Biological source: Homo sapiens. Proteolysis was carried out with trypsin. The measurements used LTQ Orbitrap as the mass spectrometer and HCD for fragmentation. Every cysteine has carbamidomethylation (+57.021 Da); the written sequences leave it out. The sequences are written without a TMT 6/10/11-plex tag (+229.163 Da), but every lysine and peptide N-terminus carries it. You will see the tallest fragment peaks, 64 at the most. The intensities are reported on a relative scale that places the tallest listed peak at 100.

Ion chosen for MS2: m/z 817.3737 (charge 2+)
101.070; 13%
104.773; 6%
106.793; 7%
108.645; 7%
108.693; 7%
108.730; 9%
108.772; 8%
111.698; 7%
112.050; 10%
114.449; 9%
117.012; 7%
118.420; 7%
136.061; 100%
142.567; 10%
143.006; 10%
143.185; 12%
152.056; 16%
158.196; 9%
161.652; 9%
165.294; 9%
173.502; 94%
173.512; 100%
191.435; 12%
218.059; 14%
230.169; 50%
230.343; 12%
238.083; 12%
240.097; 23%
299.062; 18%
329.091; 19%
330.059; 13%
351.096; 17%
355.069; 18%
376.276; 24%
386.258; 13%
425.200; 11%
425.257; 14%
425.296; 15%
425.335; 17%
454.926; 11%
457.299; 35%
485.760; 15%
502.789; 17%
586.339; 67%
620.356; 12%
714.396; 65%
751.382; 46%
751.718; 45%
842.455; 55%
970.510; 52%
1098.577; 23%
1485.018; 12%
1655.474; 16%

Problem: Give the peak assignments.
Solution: 351.096 (y_3 +CGD), 386.258 (b_2 +GV), 457.299 (b_3 +A), 586.339 (b_4 +E), 714.396 (b_5 +Q), 842.455 (b_6 +Q), 970.510 (b_7 +Q), 1098.577 (b_8 +Q), 101.070 (immonium Q), 230.169 (intact tag)

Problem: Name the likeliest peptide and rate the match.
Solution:
1. GVAEQQQQQGCGD - near certain

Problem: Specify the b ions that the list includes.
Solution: b2, b3, b4, b5, b6, b7 and b8.

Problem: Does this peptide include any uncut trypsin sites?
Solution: There are none.